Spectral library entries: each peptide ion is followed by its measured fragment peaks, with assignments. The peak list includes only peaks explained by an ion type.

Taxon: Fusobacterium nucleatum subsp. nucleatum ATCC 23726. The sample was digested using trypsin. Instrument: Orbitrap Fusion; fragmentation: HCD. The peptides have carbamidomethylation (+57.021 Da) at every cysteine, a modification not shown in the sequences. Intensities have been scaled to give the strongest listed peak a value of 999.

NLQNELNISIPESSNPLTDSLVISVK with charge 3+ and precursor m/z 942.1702
183.113	185	internal IS-H2O
183.149	223	internal IP-CO
199.108	387	internal PE-CO
200.140	530	a2+
201.124	235	internal IS
211.144	190	internal IP
213.160	357	internal LV
215.139	269	y4-NH3++
227.103	583	internal PE
228.135	450	b2+
243.109	173	internal QN
246.181	227	y2+
296.125	190	internal PES-H2O
314.135	414	internal PES
326.244	572	internal LVI
333.214	602	y3+
339.166	157	b3-NH3+
341.219	894	internal LNI
356.194	286	b3+
372.152	187	internal QNE
427.220	229	internal SIPE
446.298	429	y4+
515.210	387	internal PESSN
545.368	322	y5+
582.253	291	b5-NH3+
599.280	546	b5+
627.338	188	internal PLTDSL
695.340	301	b6-NH3+
712.366	232	b6+
745.482	172	y7+
809.382	158	b7-NH3+
826.402	253	b7+
860.510	224	y8+
922.467	262	b8-NH3+
939.491	316	b8+
961.556	473	y9+
1008.511	206	b9-H2O+
1009.502	186	b9-NH3+
1122.591	154	b10-NH3+
1171.694	999	y11+
1459.799	185	y14+
1685.894	236	y16+
Reliability: secure, 99%

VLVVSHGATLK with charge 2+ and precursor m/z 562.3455
110.071	97	imm H
129.102	563	y1-H2O+
130.086	274	y1-NH3+
147.113	811	y1+
185.165	999	a2+
213.160	861	b2+
242.187	81	y2-H2O+
260.197	393	y2+
312.229	150	b3+
406.736	93	y8++
456.270	75	y9++
489.304	225	y5+
626.361	203	y6+
713.395	396	y7+
812.464	323	y8+
911.529	201	y9+
Reliability: secure, 99%

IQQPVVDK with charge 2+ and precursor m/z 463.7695
101.071	146	imm Q
129.102	597	y1-H2O+
130.086	436	y1-NH3+
147.113	553	y1+
225.124	329	b2-NH3+
242.150	517	b2+
244.130	107	y2-H2O+
262.140	810	y2+
279.168	121	y5++
296.197	207	internal PVV
325.187	161	internal QPV
361.209	716	y3+
398.222	145	y7-H2O++
411.224	310	internal PVVD
460.277	221	y4+
557.330	999	y5+
667.378	500	y6-H2O+
668.364	533	y6-NH3+
796.421	180	y7-NH3+
Reliability: secure, 99%

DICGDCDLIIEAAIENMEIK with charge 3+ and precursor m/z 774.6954
199.181	146	internal LI-CO
201.087	217	internal EA
201.124	999	a2+
215.139	278	internal IE-CO
227.176	192	internal LI
229.119	296	b2+
243.134	624	internal IE
244.093	190	internal EN
256.166	114	internal AAI
260.197	442	y2+
261.091	154	internal ME
272.125	137	internal EAA
276.065	113	internal DC
314.172	165	internal IEA
333.087	229	internal CGD
342.203	176	internal DLI
357.177	109	internal IEN
371.228	116	y3-H2O+
375.134	251	internal ENM
385.209	115	internal IEAA
389.150	363	b3+
389.240	120	y3+
504.177	293	internal DCDL
520.281	130	y4+
561.198	176	b5+
634.324	388	y5+
721.229	339	b6+
763.367	537	y6+
836.256	410	b7+
876.452	461	y7+
947.490	417	y8+
949.341	529	b8+
1018.524	443	y9+
1062.424	400	b9+
1147.567	253	y10+
1260.651	251	y11+
Reliability: secure, 99%

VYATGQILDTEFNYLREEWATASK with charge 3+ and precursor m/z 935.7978
159.077	50	internal TG
159.092	84	imm W
173.092	159	internal AT
186.088	207	internal GQ
207.113	75	internal YA-CO
214.156	48	internal QI-CO
216.135	86	y2-H2O+
234.146	313	y2+
235.109	94	internal YA
235.145	999	a2+
242.151	38	internal QI
263.140	643	b2+
269.125	37	internal TGQ-H2O
287.136	253	internal TGQ
299.172	110	internal GQI
305.183	207	y3+
318.146	48	internal YAT-H2O
334.177	173	b3+
336.157	48	internal YAT
358.173	137	internal ATGQ
400.221	70	internal TGQI
406.231	270	y4+
435.226	45	b4+
477.269	171	y5+
620.307	42	b6+
663.349	120	y6+
807.903	60	y13++
872.424	47	y14++
922.948	181	y15++
971.955	44	y16-NH3++
980.462	184	y16++
1027.999	47	y17-H2O++
1037.003	316	y17++
1077.535	76	y9+
1093.545	158	y18++
1149.065	43	y19-NH3++
1186.085	94	y20++
1190.617	61	y10+
1236.609	64	y21++
1272.130	63	y22++
1353.680	77	y11+
1467.726	77	y12+
1597.756	37	b14-H2O+
1614.794	81	y13+
1844.886	60	y15+
1959.913	62	y16+
Reliability: secure, 99%